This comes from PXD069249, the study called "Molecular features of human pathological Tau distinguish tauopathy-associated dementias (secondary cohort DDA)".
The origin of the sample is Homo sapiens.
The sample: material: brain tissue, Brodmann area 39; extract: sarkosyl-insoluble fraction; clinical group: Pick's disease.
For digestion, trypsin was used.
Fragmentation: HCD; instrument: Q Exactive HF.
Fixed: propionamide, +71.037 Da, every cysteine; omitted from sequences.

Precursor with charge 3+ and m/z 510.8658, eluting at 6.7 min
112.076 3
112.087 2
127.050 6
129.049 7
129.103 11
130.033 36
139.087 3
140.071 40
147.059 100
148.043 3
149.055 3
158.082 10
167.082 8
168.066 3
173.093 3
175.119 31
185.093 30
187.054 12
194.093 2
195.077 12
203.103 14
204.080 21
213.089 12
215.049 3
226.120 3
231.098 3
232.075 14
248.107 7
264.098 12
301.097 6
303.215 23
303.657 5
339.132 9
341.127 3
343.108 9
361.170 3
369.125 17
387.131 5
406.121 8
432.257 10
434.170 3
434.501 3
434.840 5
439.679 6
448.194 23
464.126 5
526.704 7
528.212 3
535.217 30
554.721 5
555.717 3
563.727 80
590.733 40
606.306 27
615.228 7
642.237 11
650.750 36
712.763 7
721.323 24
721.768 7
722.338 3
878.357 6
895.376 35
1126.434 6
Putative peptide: ETCGCCDCEKR 99%
Formula: C56H95N19O23S4 | Calculated mass: 1529.5731 Da | Error: +1.6 ppm | Bond coverage: 9 of 10 | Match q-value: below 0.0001 | Protein match: Collagen alpha-2(VI) chain (COL6A2, P12110) | Location: 600-610 | Taxon: Homo sapiens
Peak annotations:
* 112.087 = R-NH3 immonium
* 175.119 = y1
* 203.103 = a2
* 204.080 = CG-CO internal
* 213.089 = b2-H2O
* 231.098 = b2
* 232.075 = CG internal
* 303.215 = y2
* 303.657 = y4++
* 361.170 = y5++
* 387.131 = b3-H2O
* 406.121 = CGC internal
* 432.257 = y3
* 434.170 = y9+++
* 434.501 = y9+++ isotope
* 439.679 = y6-NH3++
* 448.194 = y6++
* 464.126 = CCD internal
* 526.704 = y7-NH3++
* 535.217 = y7++
* 554.721 = y8-H2O++
* 563.727 = y8++
* 606.306 = y4
* 642.237 = y9-NH3++
* 650.750 = y9++
* 878.357 = y6-NH3
* 895.376 = y6